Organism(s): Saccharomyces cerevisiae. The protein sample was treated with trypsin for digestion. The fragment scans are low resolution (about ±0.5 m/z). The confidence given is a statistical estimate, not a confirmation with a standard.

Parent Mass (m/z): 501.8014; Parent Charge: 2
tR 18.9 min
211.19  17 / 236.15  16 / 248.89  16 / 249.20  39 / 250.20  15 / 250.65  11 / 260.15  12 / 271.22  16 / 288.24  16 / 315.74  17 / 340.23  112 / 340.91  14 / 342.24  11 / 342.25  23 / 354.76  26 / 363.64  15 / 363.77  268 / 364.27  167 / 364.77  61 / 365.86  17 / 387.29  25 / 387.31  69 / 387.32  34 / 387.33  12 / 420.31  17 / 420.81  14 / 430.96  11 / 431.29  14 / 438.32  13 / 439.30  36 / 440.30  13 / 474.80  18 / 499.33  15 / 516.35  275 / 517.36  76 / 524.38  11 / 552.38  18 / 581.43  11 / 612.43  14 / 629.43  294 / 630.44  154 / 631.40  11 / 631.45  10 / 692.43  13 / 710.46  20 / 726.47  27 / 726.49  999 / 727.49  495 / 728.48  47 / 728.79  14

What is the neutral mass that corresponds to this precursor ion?
That works out to 1001.588 Da: (m/z − 1.00728) × 2.

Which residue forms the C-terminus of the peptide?
It is arginine (R).

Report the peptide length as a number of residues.
It contains 8 residues.

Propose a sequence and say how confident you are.
YIPLEVIR [very strong]

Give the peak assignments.
387.31  y3
516.35  y4
629.43  y5
726.49  y6
363.77  y6^2
354.76  y6-18^2
249.20  a2
517.36  y4+i
630.44  y5+i
727.49  y6+i

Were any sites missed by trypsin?
No site was missed.

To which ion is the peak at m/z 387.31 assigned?
m/z 387.31 = y3; the last 3 residues (VIR), charge 1+.

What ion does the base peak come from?
The peak at m/z 726.49 is y6: the last 6 residues (PLEVIR), charge 1+.

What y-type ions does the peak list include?
y3, y4, y5 and y6.